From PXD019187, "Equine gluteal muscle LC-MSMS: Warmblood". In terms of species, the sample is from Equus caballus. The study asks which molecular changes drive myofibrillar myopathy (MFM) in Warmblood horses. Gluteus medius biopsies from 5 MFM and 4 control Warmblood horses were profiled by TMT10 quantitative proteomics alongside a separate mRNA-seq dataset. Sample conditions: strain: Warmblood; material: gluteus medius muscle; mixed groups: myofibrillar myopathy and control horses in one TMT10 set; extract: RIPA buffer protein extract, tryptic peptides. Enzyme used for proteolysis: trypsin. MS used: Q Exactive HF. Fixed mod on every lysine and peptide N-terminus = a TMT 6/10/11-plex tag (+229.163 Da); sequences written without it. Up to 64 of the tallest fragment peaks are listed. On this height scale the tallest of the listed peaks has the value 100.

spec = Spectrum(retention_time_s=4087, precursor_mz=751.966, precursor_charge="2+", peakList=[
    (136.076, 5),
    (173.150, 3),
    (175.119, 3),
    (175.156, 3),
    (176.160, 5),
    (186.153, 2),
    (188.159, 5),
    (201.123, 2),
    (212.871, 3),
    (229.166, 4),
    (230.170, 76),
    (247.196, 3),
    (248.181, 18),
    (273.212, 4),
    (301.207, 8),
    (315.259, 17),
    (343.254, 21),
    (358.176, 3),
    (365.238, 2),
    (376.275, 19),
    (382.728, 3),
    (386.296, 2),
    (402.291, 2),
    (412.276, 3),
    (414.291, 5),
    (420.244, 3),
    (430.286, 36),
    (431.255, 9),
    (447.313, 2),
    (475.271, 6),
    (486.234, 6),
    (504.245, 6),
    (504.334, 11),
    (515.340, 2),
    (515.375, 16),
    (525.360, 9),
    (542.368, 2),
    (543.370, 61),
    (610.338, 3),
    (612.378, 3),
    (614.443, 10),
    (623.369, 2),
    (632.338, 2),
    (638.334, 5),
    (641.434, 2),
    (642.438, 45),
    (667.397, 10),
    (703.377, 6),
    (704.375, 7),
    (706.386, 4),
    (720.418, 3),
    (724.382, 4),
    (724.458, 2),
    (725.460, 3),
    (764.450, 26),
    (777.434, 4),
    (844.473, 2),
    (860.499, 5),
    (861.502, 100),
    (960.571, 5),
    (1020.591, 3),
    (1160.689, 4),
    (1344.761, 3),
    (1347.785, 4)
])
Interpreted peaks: {"861.502": "y5", "230.170": "whole tag", "543.370": "b3", "642.438": "b4", "430.286": "b2", "764.450": "y4", "343.254": "b1", "376.275": "y1", "315.259": "a1", "515.375": "a3", "504.334": "y2", "667.397": "y3", "614.443": "a4", "431.255": "y5(2+)", "525.360": "b3-H2O", "486.234": "internal PPYQ", "960.571": "y6", "136.076": "imm. Y", "1160.689": "y8", "382.728": "y4(2+)", "412.276": "b2-H2O", "358.176": "internal PPY", "402.291": "a2", "844.473": "y5-NH3", "201.123": "internal SL"}
Putative IDs: {"ISLVPPYQK": "near certain"}
Modified residues: only the fixed ones; Matched intensity: 76%; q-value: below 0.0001; Neutral mass: 1501.917 Da; Order not fixed by the main ion series: none